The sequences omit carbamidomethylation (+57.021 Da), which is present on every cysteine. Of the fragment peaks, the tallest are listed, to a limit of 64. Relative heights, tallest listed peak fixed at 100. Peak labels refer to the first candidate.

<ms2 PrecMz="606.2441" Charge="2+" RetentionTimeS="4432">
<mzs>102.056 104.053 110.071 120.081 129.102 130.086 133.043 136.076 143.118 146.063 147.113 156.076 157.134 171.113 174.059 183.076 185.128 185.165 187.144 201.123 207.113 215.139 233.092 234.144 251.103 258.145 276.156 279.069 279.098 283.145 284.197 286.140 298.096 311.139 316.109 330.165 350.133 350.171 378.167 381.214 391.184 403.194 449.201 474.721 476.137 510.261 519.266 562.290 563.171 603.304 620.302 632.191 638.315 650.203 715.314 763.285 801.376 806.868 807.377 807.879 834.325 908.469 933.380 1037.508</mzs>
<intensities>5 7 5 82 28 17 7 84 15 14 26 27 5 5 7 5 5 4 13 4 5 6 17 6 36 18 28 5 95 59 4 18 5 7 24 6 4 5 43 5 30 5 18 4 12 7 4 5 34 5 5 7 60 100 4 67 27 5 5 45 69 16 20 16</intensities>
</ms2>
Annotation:
y1 +H 156.076
y2 +C 316.109
y3 +C 476.137
y4 +S 563.171
y5 +S 650.203
y6 +I 763.285
y7 +A 834.325
y8 +V 933.380
b2 +YD 279.098
b3 +V 378.167
b4 +A 449.201
b5 +I 562.290
y2-H2O 298.096
y5-H2O 632.191
a2 251.103
a3 350.171
internal VA-CO 143.118
internal AI-CO 157.134
internal VA 171.113
internal AI 185.128
internal IS 201.123
internal VAI 284.197
internal DVA 286.140
H immonium 110.071
C(cam) immonium 133.043
Y immonium 136.076
Peptide call: YDVAISSCCH
Match confidence: 0.99
Lower-ranked matches: none close
Chemical formula: C49H74N14O18S2
Calculated monoisotopic mass: 1210.4747 Da
Precursor mass error: -0.9 ppm
Bonds covered: 8 of 9
From protein: Structural maintenance of chromosomes protein 4 (SMC4, Q9NTJ3)
Location: 629-638
Taxon: Homo sapiens
Residues the ladder does not order: Y1-D2

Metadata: Source organism: Homo sapiens. The sample: material: colorectal tissue, microdissected cells (FFPE); clinical group: cancer. Fragmentation was done with HCD.